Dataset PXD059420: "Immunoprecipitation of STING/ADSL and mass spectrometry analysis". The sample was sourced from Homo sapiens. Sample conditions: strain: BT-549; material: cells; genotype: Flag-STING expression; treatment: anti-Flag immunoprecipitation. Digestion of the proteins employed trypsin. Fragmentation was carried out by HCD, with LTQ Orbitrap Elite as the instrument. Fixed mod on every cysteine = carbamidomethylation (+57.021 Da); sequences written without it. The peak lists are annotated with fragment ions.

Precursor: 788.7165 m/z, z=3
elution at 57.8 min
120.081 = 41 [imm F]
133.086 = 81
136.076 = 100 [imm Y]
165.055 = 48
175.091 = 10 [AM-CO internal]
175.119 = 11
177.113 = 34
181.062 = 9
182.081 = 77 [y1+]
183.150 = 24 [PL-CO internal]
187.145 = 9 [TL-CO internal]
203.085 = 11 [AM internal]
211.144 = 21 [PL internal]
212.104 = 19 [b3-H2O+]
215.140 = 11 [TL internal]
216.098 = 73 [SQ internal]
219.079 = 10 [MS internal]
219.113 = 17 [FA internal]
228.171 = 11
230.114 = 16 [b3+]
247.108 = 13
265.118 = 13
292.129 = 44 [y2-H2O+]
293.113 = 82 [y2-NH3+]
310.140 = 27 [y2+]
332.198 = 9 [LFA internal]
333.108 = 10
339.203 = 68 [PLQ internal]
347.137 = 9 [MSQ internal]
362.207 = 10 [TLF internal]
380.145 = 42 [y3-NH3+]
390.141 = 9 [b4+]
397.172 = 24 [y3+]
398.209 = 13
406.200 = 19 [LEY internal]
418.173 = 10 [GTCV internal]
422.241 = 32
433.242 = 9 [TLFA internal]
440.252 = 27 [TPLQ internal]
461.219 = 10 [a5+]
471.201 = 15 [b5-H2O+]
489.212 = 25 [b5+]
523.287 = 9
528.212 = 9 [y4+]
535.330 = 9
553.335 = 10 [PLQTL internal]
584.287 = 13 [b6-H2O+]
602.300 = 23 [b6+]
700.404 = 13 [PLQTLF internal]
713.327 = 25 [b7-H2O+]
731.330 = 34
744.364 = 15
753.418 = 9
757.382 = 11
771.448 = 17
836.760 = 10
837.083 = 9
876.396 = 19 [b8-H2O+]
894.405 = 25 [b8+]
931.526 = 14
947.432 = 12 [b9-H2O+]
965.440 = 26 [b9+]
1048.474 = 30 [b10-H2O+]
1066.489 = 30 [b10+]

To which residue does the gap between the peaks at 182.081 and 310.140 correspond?
gap=128.059; residue=glutamine (Q); residue mass=128.059

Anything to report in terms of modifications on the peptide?
No.

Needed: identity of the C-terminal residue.
Y, tyrosine.

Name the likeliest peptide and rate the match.
AGTCVLEYATPLQTLFAMSQY
Chance of being right: 99%
Next best: -

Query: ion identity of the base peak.
m/z 136.076 corresponds to imm Y, i.e. the immonium ion of tyrosine.

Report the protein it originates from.
Stimulator of interferon genes protein (STING1, Q86WV6), residues 254 to 274.